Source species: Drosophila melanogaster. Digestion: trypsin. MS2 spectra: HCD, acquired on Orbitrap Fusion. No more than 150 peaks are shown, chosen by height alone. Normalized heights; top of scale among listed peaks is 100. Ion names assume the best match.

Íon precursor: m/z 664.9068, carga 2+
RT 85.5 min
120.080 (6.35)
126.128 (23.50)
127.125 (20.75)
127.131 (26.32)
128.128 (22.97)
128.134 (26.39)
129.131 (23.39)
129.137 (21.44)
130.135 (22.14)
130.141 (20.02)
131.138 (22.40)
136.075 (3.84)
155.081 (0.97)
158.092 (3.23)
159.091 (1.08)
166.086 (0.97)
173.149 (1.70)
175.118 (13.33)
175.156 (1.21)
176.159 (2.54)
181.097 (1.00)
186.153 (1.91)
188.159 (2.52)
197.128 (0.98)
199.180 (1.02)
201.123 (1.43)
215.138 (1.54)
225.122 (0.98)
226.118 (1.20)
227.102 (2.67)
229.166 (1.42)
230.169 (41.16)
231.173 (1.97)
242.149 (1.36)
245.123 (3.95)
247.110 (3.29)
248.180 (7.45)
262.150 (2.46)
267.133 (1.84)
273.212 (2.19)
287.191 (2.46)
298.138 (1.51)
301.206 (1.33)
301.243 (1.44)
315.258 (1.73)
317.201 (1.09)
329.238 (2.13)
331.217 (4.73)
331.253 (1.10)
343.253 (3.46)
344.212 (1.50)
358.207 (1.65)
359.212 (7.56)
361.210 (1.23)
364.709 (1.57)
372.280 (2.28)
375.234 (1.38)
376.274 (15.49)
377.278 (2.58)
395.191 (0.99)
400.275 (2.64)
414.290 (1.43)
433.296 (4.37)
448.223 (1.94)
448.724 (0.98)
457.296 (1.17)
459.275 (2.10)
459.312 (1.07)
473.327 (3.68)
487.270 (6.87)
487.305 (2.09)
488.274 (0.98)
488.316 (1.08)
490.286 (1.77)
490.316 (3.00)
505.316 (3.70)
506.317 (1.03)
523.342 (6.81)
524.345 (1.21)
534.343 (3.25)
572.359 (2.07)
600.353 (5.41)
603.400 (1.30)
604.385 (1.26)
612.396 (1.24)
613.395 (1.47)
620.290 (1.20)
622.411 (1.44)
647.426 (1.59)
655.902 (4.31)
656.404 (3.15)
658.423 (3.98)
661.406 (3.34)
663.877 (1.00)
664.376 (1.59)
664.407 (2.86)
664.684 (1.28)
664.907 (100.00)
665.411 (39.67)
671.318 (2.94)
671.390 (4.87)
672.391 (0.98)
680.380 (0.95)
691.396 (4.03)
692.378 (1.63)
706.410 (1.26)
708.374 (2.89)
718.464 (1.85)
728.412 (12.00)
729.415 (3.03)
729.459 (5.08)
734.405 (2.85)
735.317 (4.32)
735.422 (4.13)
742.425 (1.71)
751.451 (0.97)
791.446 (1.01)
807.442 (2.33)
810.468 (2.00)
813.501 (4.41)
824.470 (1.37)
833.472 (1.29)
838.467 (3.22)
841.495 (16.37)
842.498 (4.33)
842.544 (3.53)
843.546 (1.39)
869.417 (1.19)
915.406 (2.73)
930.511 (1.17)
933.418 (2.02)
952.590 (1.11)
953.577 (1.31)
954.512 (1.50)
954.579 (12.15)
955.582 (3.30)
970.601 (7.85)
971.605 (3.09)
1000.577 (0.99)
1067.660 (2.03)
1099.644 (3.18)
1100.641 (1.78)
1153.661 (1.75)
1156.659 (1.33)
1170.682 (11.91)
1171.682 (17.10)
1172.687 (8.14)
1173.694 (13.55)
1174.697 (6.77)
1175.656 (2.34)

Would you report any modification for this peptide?
Yes: a TMT 6/10/11-plex tag on the N-terminus.

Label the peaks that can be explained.
126.13,reporter ion
127.13,reporter ion
127.13,reporter ion
128.13,reporter ion
128.13,reporter ion
129.13,reporter ion
129.14,reporter ion
130.14,reporter ion
130.14,reporter ion
131.14,reporter ion
158.09,y1-NH3
175.12,y1
230.17,cleaved tag
231.17,cleaved tag isotope
242.15,LAG internal
245.12,y2-NH3
262.15,y2
301.21,y5^2+
331.22,a1
358.21,y3-NH3
359.21,b1
375.23,y3
459.28,a2
487.27,b2
488.27,b2 isotope
488.32,y4
572.36,a3
600.35,b3
655.90,precursor-H2O^2+
656.40,precursor-H2O^2+ isotope
658.42,y6
664.91,precursor^2+
665.41,precursor^2+ isotope
671.39,b4
672.39,b4 isotope
728.41,b5
729.42,b5 isotope
729.46,y7
813.50,a6
824.47,b6-NH3
841.50,b6
842.50,b6 isotope
842.54,y8
843.55,y8 isotope
952.59,y9-H2O
953.58,y9-NH3
954.58,b7
955.58,b7 isotope
970.60,y9
971.61,y9 isotope
1067.66,b8

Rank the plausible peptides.
(+229.16)-EQLAGLLISR - 99%

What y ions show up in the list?
y1, y2, y3, y4, y5, y6, y7, y8 and y9.

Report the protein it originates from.
Anoctamin (wwk, Q9V416), residues 525 to 534.

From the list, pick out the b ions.
b1, b2, b3, b4, b5, b6, b7 and b8.

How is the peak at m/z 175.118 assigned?
That peak, m/z 175.118, is y1: the last residue (R), charge 1+.